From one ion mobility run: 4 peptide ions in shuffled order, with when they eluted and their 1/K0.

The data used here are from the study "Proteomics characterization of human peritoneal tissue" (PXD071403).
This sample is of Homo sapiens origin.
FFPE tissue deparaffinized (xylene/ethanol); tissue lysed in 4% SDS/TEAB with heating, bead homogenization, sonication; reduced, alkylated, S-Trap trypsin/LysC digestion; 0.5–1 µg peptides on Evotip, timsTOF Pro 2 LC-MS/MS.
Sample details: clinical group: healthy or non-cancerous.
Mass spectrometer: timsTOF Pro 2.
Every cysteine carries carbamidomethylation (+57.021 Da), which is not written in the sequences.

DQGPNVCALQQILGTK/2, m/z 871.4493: 33.9 min, 1/K0 1.072
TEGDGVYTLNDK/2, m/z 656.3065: 13.4 min, 1/K0 0.918
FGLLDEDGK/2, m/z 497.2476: 24.4 min, 1/K0 0.795
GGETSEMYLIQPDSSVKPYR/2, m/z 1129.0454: 24.7 min, 1/K0 1.242